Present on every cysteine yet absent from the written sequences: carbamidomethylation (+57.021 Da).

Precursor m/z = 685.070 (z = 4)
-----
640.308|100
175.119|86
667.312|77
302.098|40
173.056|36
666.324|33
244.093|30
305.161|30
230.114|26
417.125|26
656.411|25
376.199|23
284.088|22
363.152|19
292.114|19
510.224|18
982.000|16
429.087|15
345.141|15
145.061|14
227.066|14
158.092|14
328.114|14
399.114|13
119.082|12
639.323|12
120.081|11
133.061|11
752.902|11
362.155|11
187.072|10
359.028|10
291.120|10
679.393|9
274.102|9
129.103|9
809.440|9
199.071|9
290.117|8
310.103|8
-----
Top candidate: DGEDQTQ[Deamidated]DTELVETRPAGDRTFQK
Match probability: 0.50
Runners-up: DGEDQ[Deamidated]TQDTELVETRPAGDRTFQK (0.35)
The site of the modification is ambiguous.
Protein match: HLA class I histocompatibility antigen, B alpha chain (HLA-B, P01889)
Residues: 244-267
Protein's organism: Homo sapiens
What each peak is, assuming the first:
immonium F 120.081
y1-H2O+ 129.103
a2+ 145.061
b2+ 173.056
internal-AGD 244.093
a3+ 274.102
b3-H2O+ 284.088
b3+ 302.098
internal-DQT 345.141
b4-H2O+ 399.114
b4+ 417.125
y5+ 679.393
y13++ 752.902
y14++ 809.440
y17++ 982.000

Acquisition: The sample originates from Homo sapiens. Recorded for this sample: strain: HEK293T; material: cells; method: Q Exactive, data-dependent MS/MS. The digesting enzyme was trypsin. Precursor fragmentation: HCD.